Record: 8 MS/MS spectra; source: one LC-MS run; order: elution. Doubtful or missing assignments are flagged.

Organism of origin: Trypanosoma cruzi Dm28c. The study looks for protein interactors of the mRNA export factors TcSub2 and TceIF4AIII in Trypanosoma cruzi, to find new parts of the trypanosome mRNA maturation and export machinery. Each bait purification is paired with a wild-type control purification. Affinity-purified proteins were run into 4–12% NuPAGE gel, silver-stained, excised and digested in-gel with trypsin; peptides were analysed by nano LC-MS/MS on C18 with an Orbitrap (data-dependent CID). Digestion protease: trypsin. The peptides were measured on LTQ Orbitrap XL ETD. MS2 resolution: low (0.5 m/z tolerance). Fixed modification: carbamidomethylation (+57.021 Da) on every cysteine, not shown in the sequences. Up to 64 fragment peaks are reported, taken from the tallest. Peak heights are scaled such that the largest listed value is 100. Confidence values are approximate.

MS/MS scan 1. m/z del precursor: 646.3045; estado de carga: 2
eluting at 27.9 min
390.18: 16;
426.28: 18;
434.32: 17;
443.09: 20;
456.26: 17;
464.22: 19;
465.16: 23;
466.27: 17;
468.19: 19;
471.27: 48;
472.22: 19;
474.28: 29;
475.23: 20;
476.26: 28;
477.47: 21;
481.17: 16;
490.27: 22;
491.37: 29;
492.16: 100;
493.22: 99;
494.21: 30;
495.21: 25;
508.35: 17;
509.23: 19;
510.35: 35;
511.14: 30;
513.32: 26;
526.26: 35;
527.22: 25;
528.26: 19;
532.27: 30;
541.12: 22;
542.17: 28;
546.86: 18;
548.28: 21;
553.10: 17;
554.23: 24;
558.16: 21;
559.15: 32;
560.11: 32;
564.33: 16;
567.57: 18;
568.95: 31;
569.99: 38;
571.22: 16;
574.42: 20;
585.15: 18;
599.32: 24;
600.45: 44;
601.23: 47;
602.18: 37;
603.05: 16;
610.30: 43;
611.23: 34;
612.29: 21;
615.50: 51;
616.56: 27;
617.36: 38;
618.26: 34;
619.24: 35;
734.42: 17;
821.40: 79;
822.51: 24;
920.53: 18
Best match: GGAWVSSGNEATR
Est. probability: 60%
Lower-ranked matches: other (40%)
Annotation:
390.18: 16 (unassigned);
426.28: 18 (unassigned);
434.32: 17 (unassigned);
443.09: 20 (unassigned);
456.26: 17 (unassigned);
464.22: 19 (unassigned);
465.16: 23 (unassigned);
466.27: 17 (unassigned);
468.19: 19 (unassigned);
471.27: 48 (b5);
472.22: 19 (b5 M+1);
474.28: 29 (unassigned);
475.23: 20 (unassigned);
476.26: 28 (y4);
477.47: 21 (unassigned);
481.17: 16 (unassigned);
490.27: 22 (unassigned);
491.37: 29 (unassigned);
492.16: 100 (unassigned);
493.22: 99 (unassigned);
494.21: 30 (unassigned);
495.21: 25 (unassigned);
508.35: 17 (unassigned);
509.23: 19 (unassigned);
510.35: 35 (unassigned);
511.14: 30 (unassigned);
513.32: 26 (unassigned);
526.26: 35 (unassigned);
527.22: 25 (unassigned);
528.26: 19 (unassigned);
532.27: 30 (unassigned);
541.12: 22 (unassigned);
542.17: 28 (unassigned);
546.86: 18 (unassigned);
548.28: 21 (unassigned);
553.10: 17 (unassigned);
554.23: 24 (unassigned);
558.16: 21 (b6);
559.15: 32 (unassigned);
560.11: 32 (unassigned);
564.33: 16 (unassigned);
567.57: 18 (unassigned);
568.95: 31 (unassigned);
569.99: 38 (unassigned);
571.22: 16 (unassigned);
574.42: 20 (unassigned);
585.15: 18 (unassigned);
599.32: 24 (unassigned);
600.45: 44 (unassigned);
601.23: 47 (unassigned);
602.18: 37 (unassigned);
603.05: 16 (unassigned);
610.30: 43 (unassigned);
611.23: 34 (unassigned);
612.29: 21 (unassigned);
615.50: 51 (unassigned);
616.56: 27 (unassigned);
617.36: 38 (unassigned);
618.26: 34 (unassigned);
619.24: 35 (unassigned);
734.42: 17 (y7);
821.40: 79 (y8);
822.51: 24 (y8 M+1);
920.53: 18 (y9)

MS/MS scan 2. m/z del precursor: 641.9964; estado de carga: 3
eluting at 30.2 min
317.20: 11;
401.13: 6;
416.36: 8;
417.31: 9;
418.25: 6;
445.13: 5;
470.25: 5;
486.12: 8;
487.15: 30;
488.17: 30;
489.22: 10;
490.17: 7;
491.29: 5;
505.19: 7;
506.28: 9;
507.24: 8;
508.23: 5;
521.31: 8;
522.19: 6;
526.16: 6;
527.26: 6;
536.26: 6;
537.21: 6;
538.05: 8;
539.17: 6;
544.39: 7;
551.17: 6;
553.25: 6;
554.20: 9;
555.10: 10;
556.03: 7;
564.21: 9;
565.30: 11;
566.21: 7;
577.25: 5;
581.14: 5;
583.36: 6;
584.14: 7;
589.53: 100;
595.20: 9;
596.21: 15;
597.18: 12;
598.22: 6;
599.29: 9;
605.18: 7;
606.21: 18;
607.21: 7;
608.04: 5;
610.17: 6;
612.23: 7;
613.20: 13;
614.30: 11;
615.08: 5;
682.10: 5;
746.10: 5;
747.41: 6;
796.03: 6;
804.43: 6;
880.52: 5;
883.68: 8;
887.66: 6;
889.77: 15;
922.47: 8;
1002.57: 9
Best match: KSQTFSTAADNQTQVGIK
Est. probability: 80%
Lower-ranked matches: other (20%)
Annotation:
317.20: 11 (y3);
401.13: 6 (unassigned);
416.36: 8 (y4);
417.31: 9 (a4 or b8-H2O^2);
418.25: 6 (unassigned);
445.13: 5 (b4);
470.25: 5 (unassigned);
486.12: 8 (unassigned);
487.15: 30 (unassigned);
488.17: 30 (unassigned);
489.22: 10 (unassigned);
490.17: 7 (unassigned);
491.29: 5 (unassigned);
505.19: 7 (unassigned);
506.28: 9 (unassigned);
507.24: 8 (unassigned);
508.23: 5 (unassigned);
521.31: 8 (unassigned);
522.19: 6 (unassigned);
526.16: 6 (unassigned);
527.26: 6 (unassigned);
536.26: 6 (unassigned);
537.21: 6 (unassigned);
538.05: 8 (unassigned);
539.17: 6 (unassigned);
544.39: 7 (y5);
551.17: 6 (unassigned);
553.25: 6 (unassigned);
554.20: 9 (unassigned);
555.10: 10 (unassigned);
556.03: 7 (unassigned);
564.21: 9 (unassigned);
565.30: 11 (unassigned);
566.21: 7 (unassigned);
577.25: 5 (unassigned);
581.14: 5 (unassigned);
583.36: 6 (unassigned);
584.14: 7 (unassigned);
589.53: 100 (unassigned);
595.20: 9 (unassigned);
596.21: 15 (unassigned);
597.18: 12 (unassigned);
598.22: 6 (unassigned);
599.29: 9 (unassigned);
605.18: 7 (unassigned);
606.21: 18 (unassigned);
607.21: 7 (unassigned);
608.04: 5 (unassigned);
610.17: 6 (unassigned);
612.23: 7 (unassigned);
613.20: 13 (unassigned);
614.30: 11 (unassigned);
615.08: 5 (unassigned);
682.10: 5 (unassigned);
746.10: 5 (unassigned);
747.41: 6 (unassigned);
796.03: 6 (unassigned);
804.43: 6 (b15^2);
880.52: 5 (unassigned);
883.68: 8 (unassigned);
887.66: 6 (y8);
889.77: 15 (b17^2 or y17-H2O^2);
922.47: 8 (b9);
1002.57: 9 (y9)

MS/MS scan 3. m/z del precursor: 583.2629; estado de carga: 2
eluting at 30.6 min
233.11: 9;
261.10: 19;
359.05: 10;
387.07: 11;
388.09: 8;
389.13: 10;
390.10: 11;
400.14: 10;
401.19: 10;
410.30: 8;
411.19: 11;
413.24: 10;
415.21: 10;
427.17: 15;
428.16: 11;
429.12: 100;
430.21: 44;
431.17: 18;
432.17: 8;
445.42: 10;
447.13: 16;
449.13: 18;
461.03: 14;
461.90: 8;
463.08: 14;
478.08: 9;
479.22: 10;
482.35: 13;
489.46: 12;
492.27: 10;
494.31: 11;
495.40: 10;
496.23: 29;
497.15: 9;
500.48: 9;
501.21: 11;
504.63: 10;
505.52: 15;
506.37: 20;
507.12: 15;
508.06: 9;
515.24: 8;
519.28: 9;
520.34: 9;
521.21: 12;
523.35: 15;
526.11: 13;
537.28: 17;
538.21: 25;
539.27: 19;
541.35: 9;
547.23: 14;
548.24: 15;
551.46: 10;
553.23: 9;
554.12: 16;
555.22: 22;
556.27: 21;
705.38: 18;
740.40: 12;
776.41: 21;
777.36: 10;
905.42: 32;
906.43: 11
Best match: MEEAFQGPEK
Est. probability: 60%
Lower-ranked matches: other (40%)
Annotation:
233.11: 9 (a2);
261.10: 19 (b2);
359.05: 10 (unassigned);
387.07: 11 (unassigned);
388.09: 8 (unassigned);
389.13: 10 (unassigned);
390.10: 11 (b3);
400.14: 10 (unassigned);
401.19: 10 (unassigned);
410.30: 8 (unassigned);
411.19: 11 (unassigned);
413.24: 10 (y4-NH3);
415.21: 10 (unassigned);
427.17: 15 (unassigned);
428.16: 11 (unassigned);
429.12: 100 (unassigned);
430.21: 44 (unassigned);
431.17: 18 (unassigned);
432.17: 8 (unassigned);
445.42: 10 (unassigned);
447.13: 16 (unassigned);
449.13: 18 (unassigned);
461.03: 14 (unassigned);
461.90: 8 (unassigned);
463.08: 14 (unassigned);
478.08: 9 (unassigned);
479.22: 10 (unassigned);
482.35: 13 (unassigned);
489.46: 12 (unassigned);
492.27: 10 (unassigned);
494.31: 11 (unassigned);
495.40: 10 (unassigned);
496.23: 29 (unassigned);
497.15: 9 (unassigned);
500.48: 9 (unassigned);
501.21: 11 (unassigned);
504.63: 10 (unassigned);
505.52: 15 (unassigned);
506.37: 20 (unassigned);
507.12: 15 (unassigned);
508.06: 9 (unassigned);
515.24: 8 (unassigned);
519.28: 9 (unassigned);
520.34: 9 (unassigned);
521.21: 12 (unassigned);
523.35: 15 (unassigned);
526.11: 13 (unassigned);
537.28: 17 (unassigned);
538.21: 25 (unassigned);
539.27: 19 (unassigned);
541.35: 9 (unassigned);
547.23: 14 (unassigned);
548.24: 15 (unassigned);
551.46: 10 (unassigned);
553.23: 9 (unassigned);
554.12: 16 (unassigned);
555.22: 22 (unassigned);
556.27: 21 (unassigned);
705.38: 18 (y6);
740.40: 12 (unassigned);
776.41: 21 (y7);
777.36: 10 (y7 M+1);
905.42: 32 (y8);
906.43: 11 (y8 M+1)

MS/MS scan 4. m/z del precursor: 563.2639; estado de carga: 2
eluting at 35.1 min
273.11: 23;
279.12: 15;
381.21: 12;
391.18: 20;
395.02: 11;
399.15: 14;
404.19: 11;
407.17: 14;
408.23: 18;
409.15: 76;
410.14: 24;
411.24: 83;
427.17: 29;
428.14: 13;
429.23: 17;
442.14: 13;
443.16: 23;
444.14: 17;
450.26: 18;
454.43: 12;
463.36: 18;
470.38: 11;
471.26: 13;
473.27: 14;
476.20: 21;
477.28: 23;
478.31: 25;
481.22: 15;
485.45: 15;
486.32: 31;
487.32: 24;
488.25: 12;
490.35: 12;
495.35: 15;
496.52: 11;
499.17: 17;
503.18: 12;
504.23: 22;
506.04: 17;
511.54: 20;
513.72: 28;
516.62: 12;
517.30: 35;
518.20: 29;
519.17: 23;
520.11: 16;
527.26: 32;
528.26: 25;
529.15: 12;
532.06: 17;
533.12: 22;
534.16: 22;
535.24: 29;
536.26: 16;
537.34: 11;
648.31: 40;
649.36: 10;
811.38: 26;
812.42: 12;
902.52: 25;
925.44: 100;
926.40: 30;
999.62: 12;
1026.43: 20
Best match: VTNYDEWAK
Est. probability: 95%
Annotation:
273.11: 23 (unassigned);
279.12: 15 (unassigned);
381.21: 12 (unassigned);
391.18: 20 (unassigned);
395.02: 11 (unassigned);
399.15: 14 (unassigned);
404.19: 11 (y3);
407.17: 14 (unassigned);
408.23: 18 (unassigned);
409.15: 76 (unassigned);
410.14: 24 (unassigned);
411.24: 83 (unassigned);
427.17: 29 (unassigned);
428.14: 13 (unassigned);
429.23: 17 (unassigned);
442.14: 13 (unassigned);
443.16: 23 (unassigned);
444.14: 17 (unassigned);
450.26: 18 (unassigned);
454.43: 12 (unassigned);
463.36: 18 (y7^2);
470.38: 11 (unassigned);
471.26: 13 (unassigned);
473.27: 14 (unassigned);
476.20: 21 (unassigned);
477.28: 23 (unassigned);
478.31: 25 (b4);
481.22: 15 (unassigned);
485.45: 15 (unassigned);
486.32: 31 (unassigned);
487.32: 24 (unassigned);
488.25: 12 (unassigned);
490.35: 12 (unassigned);
495.35: 15 (unassigned);
496.52: 11 (unassigned);
499.17: 17 (unassigned);
503.18: 12 (unassigned);
504.23: 22 (unassigned);
506.04: 17 (unassigned);
511.54: 20 (unassigned);
513.72: 28 (y8^2);
516.62: 12 (unassigned);
517.30: 35 (unassigned);
518.20: 29 (unassigned);
519.17: 23 (unassigned);
520.11: 16 (unassigned);
527.26: 32 (unassigned);
528.26: 25 (unassigned);
529.15: 12 (unassigned);
532.06: 17 (unassigned);
533.12: 22 (unassigned);
534.16: 22 (unassigned);
535.24: 29 (unassigned);
536.26: 16 (unassigned);
537.34: 11 (unassigned);
648.31: 40 (y5);
649.36: 10 (y5 M+1);
811.38: 26 (y6);
812.42: 12 (y6 M+1);
902.52: 25 (unassigned);
925.44: 100 (y7);
926.40: 30 (y7 M+1);
999.62: 12 (unassigned);
1026.43: 20 (y8)

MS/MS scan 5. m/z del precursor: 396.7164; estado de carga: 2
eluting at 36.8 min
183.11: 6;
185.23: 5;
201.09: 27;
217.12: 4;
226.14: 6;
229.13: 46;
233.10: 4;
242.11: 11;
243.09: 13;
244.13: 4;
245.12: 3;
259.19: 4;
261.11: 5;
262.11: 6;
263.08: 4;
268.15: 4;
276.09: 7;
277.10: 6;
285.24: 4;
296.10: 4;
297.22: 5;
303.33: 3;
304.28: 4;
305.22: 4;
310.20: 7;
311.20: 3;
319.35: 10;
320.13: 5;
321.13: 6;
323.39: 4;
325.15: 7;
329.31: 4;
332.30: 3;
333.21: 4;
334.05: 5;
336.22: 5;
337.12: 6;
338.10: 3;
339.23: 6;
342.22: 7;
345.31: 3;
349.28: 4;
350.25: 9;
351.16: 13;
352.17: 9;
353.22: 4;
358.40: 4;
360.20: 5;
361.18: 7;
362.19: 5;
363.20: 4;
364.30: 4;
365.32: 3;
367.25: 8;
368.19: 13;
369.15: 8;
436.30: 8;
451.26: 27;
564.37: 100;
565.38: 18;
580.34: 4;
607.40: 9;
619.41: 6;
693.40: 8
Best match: unassigned

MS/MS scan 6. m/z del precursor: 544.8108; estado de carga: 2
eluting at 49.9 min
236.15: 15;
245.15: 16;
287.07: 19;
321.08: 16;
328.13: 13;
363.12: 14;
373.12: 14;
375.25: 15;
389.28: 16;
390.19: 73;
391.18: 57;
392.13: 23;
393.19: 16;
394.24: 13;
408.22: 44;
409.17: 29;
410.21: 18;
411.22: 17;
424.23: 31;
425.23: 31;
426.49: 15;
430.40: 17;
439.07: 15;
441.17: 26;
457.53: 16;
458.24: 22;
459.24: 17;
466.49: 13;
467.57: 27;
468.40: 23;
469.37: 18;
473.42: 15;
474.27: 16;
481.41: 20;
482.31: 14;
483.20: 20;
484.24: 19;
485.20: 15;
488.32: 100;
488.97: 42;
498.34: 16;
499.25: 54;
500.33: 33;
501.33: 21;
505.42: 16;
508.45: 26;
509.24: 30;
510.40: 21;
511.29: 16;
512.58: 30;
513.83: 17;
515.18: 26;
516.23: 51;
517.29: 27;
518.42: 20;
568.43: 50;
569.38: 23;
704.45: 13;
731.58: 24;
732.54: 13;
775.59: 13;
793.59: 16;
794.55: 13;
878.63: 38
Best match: unidentified

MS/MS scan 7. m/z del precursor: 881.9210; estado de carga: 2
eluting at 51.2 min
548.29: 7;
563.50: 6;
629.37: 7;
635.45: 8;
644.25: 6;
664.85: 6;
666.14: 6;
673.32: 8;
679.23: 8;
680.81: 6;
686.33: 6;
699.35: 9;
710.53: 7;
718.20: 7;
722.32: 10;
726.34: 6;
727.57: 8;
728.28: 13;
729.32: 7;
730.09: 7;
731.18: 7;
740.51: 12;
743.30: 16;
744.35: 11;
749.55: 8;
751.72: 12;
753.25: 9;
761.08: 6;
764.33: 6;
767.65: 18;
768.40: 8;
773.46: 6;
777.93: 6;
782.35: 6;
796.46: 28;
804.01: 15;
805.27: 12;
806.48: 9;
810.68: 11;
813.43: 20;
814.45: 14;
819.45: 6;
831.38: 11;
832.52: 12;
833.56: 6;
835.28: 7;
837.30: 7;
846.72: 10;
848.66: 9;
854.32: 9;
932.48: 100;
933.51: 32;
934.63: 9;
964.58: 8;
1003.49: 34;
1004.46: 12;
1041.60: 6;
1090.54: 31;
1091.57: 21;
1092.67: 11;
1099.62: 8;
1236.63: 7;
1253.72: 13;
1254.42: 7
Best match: FTFNYSAPLSGSSSAAR
Est. probability: 90%
Annotation:
548.29: 7 (unassigned);
563.50: 6 (unassigned);
629.37: 7 (unassigned);
635.45: 8 (y7);
644.25: 6 (unassigned);
664.85: 6 (unassigned);
666.14: 6 (unassigned);
673.32: 8 (b5);
679.23: 8 (unassigned);
680.81: 6 (unassigned);
686.33: 6 (unassigned);
699.35: 9 (unassigned);
710.53: 7 (unassigned);
718.20: 7 (unassigned);
722.32: 10 (y8);
726.34: 6 (unassigned);
727.57: 8 (unassigned);
728.28: 13 (unassigned);
729.32: 7 (unassigned);
730.09: 7 (unassigned);
731.18: 7 (unassigned);
740.51: 12 (unassigned);
743.30: 16 (b6-NH3);
744.35: 11 (unassigned);
749.55: 8 (unassigned);
751.72: 12 (unassigned);
753.25: 9 (unassigned);
761.08: 6 (unassigned);
764.33: 6 (unassigned);
767.65: 18 (unassigned);
768.40: 8 (unassigned);
773.46: 6 (unassigned);
777.93: 6 (unassigned);
782.35: 6 (unassigned);
796.46: 28 (unassigned);
804.01: 15 (unassigned);
805.27: 12 (unassigned);
806.48: 9 (unassigned);
810.68: 11 (unassigned);
813.43: 20 (b7-H2O);
814.45: 14 (unassigned);
819.45: 6 (unassigned);
831.38: 11 (b7);
832.52: 12 (unassigned);
833.56: 6 (unassigned);
835.28: 7 (unassigned);
837.30: 7 (unassigned);
846.72: 10 (unassigned);
848.66: 9 (unassigned);
854.32: 9 (unassigned);
932.48: 100 (y10);
933.51: 32 (y10 M+1);
934.63: 9 (unassigned);
964.58: 8 (unassigned);
1003.49: 34 (y11);
1004.46: 12 (y11 M+1);
1041.60: 6 (b9);
1090.54: 31 (y12);
1091.57: 21 (y12 M+1);
1092.67: 11 (unassigned);
1099.62: 8 (unassigned);
1236.63: 7 (y13-NH3);
1253.72: 13 (y13);
1254.42: 7 (unassigned)

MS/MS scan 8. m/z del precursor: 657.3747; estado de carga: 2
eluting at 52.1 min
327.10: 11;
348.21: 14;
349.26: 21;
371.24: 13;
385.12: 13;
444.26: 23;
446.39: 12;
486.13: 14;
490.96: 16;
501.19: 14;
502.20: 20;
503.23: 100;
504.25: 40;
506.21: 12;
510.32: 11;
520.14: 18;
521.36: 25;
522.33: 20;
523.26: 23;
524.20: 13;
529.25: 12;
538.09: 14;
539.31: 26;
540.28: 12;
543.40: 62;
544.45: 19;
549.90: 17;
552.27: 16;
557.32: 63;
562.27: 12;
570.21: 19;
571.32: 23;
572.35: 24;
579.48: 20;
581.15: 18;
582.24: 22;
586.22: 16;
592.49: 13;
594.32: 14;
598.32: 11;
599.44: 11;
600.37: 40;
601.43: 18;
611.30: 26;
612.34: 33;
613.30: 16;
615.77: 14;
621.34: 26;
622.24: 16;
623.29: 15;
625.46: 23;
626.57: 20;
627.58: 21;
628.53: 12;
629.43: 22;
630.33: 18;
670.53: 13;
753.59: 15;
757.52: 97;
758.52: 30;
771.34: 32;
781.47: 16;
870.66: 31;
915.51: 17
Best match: DTVQIITPSALR
Est. probability: 80%
Lower-ranked matches: other (20%)
Annotation:
327.10: 11 (unassigned);
348.21: 14 (unassigned);
349.26: 21 (unassigned);
371.24: 13 (unassigned);
385.12: 13 (unassigned);
444.26: 23 (b4);
446.39: 12 (y4);
486.13: 14 (unassigned);
490.96: 16 (unassigned);
501.19: 14 (unassigned);
502.20: 20 (unassigned);
503.23: 100 (unassigned);
504.25: 40 (unassigned);
506.21: 12 (unassigned);
510.32: 11 (unassigned);
520.14: 18 (unassigned);
521.36: 25 (unassigned);
522.33: 20 (unassigned);
523.26: 23 (unassigned);
524.20: 13 (unassigned);
529.25: 12 (unassigned);
538.09: 14 (unassigned);
539.31: 26 (b5-H2O);
540.28: 12 (unassigned);
543.40: 62 (y5);
544.45: 19 (y5 M+1);
549.90: 17 (unassigned);
552.27: 16 (unassigned);
557.32: 63 (b5);
562.27: 12 (unassigned);
570.21: 19 (unassigned);
571.32: 23 (unassigned);
572.35: 24 (unassigned);
579.48: 20 (unassigned);
581.15: 18 (unassigned);
582.24: 22 (unassigned);
586.22: 16 (unassigned);
592.49: 13 (unassigned);
594.32: 14 (unassigned);
598.32: 11 (unassigned);
599.44: 11 (unassigned);
600.37: 40 (unassigned);
601.43: 18 (unassigned);
611.30: 26 (unassigned);
612.34: 33 (unassigned);
613.30: 16 (unassigned);
615.77: 14 (unassigned);
621.34: 26 (unassigned);
622.24: 16 (unassigned);
623.29: 15 (unassigned);
625.46: 23 (unassigned);
626.57: 20 (unassigned);
627.58: 21 (unassigned);
628.53: 12 (unassigned);
629.43: 22 (unassigned);
630.33: 18 (unassigned);
670.53: 13 (unassigned);
753.59: 15 (unassigned);
757.52: 97 (y7);
758.52: 30 (y7 M+1);
771.34: 32 (b7);
781.47: 16 (unassigned);
870.66: 31 (y8);
915.51: 17 (unassigned)